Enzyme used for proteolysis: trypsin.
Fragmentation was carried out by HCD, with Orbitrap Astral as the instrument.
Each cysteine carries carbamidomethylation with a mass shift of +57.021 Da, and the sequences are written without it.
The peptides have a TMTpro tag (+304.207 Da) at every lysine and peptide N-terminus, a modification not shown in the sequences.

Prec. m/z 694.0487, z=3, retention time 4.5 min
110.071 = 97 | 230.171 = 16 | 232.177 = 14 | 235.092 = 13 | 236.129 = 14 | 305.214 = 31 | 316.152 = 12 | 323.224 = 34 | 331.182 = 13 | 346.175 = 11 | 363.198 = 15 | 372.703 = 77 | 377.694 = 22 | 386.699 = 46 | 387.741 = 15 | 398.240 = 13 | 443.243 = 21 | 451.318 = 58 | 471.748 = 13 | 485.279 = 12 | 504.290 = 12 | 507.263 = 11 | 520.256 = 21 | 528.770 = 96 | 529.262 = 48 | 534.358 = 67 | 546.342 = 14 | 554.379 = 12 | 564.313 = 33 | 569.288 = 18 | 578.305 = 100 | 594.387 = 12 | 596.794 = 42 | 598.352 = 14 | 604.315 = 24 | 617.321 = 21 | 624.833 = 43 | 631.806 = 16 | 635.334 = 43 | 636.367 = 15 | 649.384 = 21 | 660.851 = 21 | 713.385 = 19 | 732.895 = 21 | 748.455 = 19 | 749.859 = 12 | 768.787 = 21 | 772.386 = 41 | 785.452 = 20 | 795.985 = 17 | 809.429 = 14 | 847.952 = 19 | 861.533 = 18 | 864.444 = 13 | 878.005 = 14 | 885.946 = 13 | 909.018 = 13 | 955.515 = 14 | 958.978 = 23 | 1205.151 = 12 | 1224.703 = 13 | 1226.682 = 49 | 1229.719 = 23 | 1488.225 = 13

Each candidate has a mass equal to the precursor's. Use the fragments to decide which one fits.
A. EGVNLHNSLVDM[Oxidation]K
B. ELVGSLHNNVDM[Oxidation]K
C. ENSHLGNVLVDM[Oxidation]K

Final answer: C, ENSHLGNVLVDM[Oxidation]K. The counts of b and y ions that match are 4 for A, 3 for B and 10 for C.

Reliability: 99%
Fragment matches:
578.305 → b8(2+)
110.071 → Imm-H
528.770 → b7(2+)
534.358 → y2-CH4SO
451.318 → y1
386.699 → b4(2+)
635.334 → b3
772.386 → b4
305.214 → intact tag
377.694 → b4-H2O(2+)
617.321 → b3-H2O
732.895 → b11-H2O(2+)
520.256 → b7-NH3(2+)
443.243 → b5(2+)
649.384 → y3-CH4SO
713.385 → y3
861.533 → y5-CH4SO
598.352 → y2
471.748 → b6(2+)
504.290 → y6-NH3(2+)